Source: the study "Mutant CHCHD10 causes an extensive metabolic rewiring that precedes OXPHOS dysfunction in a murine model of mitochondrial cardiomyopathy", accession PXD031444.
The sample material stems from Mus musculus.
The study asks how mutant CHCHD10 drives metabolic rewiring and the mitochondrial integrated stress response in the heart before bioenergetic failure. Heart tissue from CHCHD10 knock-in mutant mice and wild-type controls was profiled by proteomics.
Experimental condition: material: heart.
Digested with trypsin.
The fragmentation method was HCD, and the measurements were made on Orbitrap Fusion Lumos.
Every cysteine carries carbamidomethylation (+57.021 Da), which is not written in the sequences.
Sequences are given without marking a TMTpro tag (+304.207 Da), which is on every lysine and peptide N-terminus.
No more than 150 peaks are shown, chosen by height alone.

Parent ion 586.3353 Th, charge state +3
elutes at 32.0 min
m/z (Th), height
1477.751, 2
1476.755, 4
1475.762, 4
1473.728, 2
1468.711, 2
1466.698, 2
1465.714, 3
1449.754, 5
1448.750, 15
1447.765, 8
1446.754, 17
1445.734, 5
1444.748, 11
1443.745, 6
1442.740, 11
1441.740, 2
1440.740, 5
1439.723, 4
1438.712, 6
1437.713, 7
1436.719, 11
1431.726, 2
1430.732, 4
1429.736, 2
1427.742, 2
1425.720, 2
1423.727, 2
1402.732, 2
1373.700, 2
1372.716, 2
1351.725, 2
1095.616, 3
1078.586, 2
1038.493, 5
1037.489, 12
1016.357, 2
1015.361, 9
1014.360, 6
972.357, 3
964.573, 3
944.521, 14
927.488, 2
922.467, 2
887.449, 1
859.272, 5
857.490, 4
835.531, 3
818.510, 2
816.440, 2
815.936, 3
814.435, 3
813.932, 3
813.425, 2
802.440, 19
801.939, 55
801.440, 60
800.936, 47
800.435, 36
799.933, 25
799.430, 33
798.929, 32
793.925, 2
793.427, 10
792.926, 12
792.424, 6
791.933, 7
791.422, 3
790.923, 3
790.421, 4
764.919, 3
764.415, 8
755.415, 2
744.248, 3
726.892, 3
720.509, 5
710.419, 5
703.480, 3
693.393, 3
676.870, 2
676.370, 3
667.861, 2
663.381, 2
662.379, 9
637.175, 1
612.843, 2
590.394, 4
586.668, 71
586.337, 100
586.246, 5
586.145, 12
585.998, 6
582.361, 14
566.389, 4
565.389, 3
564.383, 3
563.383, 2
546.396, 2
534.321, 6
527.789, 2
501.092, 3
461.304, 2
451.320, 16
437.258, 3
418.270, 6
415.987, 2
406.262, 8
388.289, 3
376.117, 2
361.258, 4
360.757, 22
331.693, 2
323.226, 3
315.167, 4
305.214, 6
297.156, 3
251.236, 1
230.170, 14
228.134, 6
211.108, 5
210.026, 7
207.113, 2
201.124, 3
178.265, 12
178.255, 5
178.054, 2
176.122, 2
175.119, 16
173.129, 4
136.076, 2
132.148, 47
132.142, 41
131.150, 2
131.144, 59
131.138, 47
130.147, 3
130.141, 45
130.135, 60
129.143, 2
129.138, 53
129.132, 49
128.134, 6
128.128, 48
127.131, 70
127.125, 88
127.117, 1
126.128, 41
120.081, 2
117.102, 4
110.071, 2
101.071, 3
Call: TQQMEDLKR
Estimated confidence: 99%
Modifications: only the fixed ones; Monoisotopic mass: 1755.9798 Da; Precursor mass error: +2.4 ppm; Share of listed intensity explained: 56%; Bond coverage: 7 of 8; Protein's organism: Mus musculus; Observed mass: 1755.984 Da; Cleavage: one end was not made by the enzyme; Residues the ladder does not order: L7-K8
Matched peaks:
mz,ion
175.12,y1 +R
720.51,y3 +LK
360.76,y3++
835.53,y4 +D
418.27,y4++
964.57,y5 +E
1095.62,y6 +M
1351.73,y8 +QQ
676.37,y8++
406.26,b1 +T
534.32,b2 +Q
662.38,b3 +Q
922.47,b5 +ME
1037.49,b6 +D
590.39,y2-NH3
703.48,y3-NH3
818.51,y4-NH3
1078.59,y6-NH3
667.86,y8-NH3++
586.34,p+++
101.07,imm(Q)
305.21,cleaved tag
126.13,reporter
127.13,reporter
127.13,reporter
128.13,reporter
128.13,reporter
129.13,reporter
129.14,reporter
129.14,reporter
130.14,reporter
130.14,reporter
130.15,reporter
131.14,reporter
131.14,reporter
131.15,reporter
132.14,reporter
132.15,reporter
176.12,y1 isotope
361.26,y3++ isotope
586.67,p+++ isotope
663.38,b3 isotope
676.87,y8++ isotope
1038.49,b6 isotope